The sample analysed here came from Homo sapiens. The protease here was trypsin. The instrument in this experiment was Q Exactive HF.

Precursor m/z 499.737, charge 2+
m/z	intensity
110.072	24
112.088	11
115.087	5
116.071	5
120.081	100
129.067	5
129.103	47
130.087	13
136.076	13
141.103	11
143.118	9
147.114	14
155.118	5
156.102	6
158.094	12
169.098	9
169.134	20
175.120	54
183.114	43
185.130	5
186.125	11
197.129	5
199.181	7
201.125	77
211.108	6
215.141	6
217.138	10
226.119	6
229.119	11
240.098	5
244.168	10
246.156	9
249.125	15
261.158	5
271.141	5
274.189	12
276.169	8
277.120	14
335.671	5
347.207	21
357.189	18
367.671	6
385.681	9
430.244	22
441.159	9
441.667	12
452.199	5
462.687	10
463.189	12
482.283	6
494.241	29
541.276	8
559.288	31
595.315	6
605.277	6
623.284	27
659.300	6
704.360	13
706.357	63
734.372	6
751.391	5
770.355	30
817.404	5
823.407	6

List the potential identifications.
1) EVFEM(+15.99)ATR: 99%

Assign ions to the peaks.
112.088	imm(R-NH3)
120.081	imm(F)
158.094	y1-NH3
175.120	y1
201.125	a2
211.108	b2-H2O
229.119	b2
276.169	y2
347.207	y3
385.681	y6²⁺
430.244	y4-CH4SO
494.241	y4
559.288	y5-CH4SO
605.277	y5-H2O
623.284	y5
706.357	y6-CH4SO
770.355	y6

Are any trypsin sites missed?
The peptide contains none.

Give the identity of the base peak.
The ion imm(F) accounts for m/z 120.081: the immonium ion of phenylalanine.

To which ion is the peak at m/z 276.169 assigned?
m/z 276.169 is y2: the last 2 residues (TR), charge 1+.